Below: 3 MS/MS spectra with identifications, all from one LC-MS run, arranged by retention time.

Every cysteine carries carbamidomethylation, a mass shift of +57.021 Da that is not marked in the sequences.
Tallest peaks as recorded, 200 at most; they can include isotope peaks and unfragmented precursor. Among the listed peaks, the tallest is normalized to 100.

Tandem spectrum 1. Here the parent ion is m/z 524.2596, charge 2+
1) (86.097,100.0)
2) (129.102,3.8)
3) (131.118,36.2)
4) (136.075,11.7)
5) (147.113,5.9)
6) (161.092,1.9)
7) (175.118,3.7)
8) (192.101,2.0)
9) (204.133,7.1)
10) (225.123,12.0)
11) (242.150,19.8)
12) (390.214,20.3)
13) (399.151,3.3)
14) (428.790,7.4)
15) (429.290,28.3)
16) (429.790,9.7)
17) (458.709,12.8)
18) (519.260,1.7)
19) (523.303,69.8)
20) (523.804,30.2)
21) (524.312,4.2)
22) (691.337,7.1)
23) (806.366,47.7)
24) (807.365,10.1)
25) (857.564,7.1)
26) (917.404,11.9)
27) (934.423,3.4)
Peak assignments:
147.113,y1 +K
204.133,y2 +G
390.214,y3 +W
519.260,y4 +E
691.337,y6 +AT
806.366,y7 +D
934.423,y8 +Q
242.150,b2 +LQ
129.102,y1-H2O
917.404,y8-NH3
458.709,y8-H2O²⁺
225.123,b2-NH3
86.097,immonium L/I
807.365,y7 M+1
Interpretation: LQDATEWGK
Estimated confidence: 0.99
Calculated monoisotopic mass: 1046.5033 Da; Share of listed intensity explained: 55%; Cleavages seen: 7 of 8

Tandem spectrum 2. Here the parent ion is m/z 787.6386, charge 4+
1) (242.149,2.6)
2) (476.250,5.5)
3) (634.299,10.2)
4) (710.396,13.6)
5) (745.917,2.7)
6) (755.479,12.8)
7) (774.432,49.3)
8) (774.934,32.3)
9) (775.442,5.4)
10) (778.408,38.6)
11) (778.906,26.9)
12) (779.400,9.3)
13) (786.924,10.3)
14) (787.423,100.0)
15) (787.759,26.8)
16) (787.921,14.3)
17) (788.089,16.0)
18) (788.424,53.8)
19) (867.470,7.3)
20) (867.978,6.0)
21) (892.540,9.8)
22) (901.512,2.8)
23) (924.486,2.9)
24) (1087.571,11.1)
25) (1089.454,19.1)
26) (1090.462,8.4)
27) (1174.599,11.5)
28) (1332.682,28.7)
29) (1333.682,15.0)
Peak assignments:
755.479,y6
892.540,y7 +H
710.396,y12²⁺
745.917,y13²⁺ +A
774.432,y14²⁺ +G
867.470,y15²⁺ +W
924.486,y16²⁺ +N
634.299,b5
1089.454,b9
774.934,y14²⁺ M+1
775.442,y14²⁺ M+2
867.978,y15²⁺ M+1
1090.462,b9 M+1
Interpretation: YGYIHPEDNPNNWGADVVVDHPLELRK
Estimated confidence: 0.90
Calculated monoisotopic mass: 3146.5210 Da; Share of listed intensity explained: 33%; Cleavages seen: 9 of 26

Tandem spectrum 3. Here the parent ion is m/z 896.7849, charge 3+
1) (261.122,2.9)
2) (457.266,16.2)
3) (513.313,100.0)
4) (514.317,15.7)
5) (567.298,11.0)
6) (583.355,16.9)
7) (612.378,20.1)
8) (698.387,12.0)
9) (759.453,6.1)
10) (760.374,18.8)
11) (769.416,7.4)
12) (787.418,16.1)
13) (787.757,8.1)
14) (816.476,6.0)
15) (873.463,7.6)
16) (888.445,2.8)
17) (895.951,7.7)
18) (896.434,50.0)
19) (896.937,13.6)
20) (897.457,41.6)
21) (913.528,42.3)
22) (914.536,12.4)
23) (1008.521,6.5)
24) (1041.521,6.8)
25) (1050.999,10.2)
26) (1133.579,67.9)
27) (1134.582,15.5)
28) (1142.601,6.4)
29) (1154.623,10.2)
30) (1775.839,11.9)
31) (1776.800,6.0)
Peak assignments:
513.313,y4
612.378,y5 +V
759.453,y6 +F
816.476,y7 +G
913.528,y8 +P
457.266,y8²⁺
1142.601,y10 +DN
583.355,b5
1775.839,b16
514.317,y4 M+1
914.536,y8 M+1
Interpretation: RAELLNAQSGIDDYDNPGFVPLQR
Estimated confidence: 0.90
Calculated monoisotopic mass: 2687.3303 Da; Share of listed intensity explained: 44%; Cleavages seen: 7 of 23

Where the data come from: The material is from Pseudomonas putida KT2440. Recorded for this sample: strain: PaW85 (KT2440 isogenic); material: whole cells; genotype: truA deletion; medium: M9 glucose + casamino acids; time: mid-log phase. Protein cleavage by trypsin. MS/MS acquired on LTQ Orbitrap XL.